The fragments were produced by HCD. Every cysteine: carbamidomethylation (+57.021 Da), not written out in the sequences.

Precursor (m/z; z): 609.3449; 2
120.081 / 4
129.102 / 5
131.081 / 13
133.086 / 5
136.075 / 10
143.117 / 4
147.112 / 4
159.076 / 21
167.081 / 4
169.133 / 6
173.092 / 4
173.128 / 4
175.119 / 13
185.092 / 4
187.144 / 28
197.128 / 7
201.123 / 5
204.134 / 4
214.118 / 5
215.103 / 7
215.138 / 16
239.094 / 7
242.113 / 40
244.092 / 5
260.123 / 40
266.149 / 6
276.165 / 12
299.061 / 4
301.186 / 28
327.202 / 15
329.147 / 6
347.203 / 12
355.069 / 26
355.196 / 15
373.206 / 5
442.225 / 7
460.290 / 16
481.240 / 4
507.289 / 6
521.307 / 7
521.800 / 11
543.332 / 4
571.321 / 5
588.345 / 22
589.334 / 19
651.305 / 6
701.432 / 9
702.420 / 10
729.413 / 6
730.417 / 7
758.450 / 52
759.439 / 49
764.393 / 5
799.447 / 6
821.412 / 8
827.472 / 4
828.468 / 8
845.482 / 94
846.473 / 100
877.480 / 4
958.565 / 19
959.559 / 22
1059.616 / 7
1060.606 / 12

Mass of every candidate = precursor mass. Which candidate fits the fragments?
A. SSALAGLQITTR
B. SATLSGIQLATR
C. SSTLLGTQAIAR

Final answer: B, SATLSGIQLATR.

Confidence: confident, 99%
Identified fragments: y8 at 845.482, y7 at 758.450, b3 at 260.123, b3-H2O at 242.113, int. TL-CO at 187.144, y5 at 588.345, y9 13C at 959.559, b2 at 159.076, y9 at 958.565, y4 at 460.290, int. TL at 215.138, b4-H2O at 355.196, a2 at 131.081, y1 at 175.119, y3 at 347.203, y2 at 276.165, y10-NH3^2 at 521.800, y6 at 701.432, b5-H2O at 442.225, y10 at 1059.616, y10-H2O^2 at 521.307, int. TL-H2O at 197.128, y5-NH3 at 571.321, int. LS at 201.123, b4 at 373.206, int. AT at 173.092, y8-H2O at 827.472, int. LS-CO at 173.128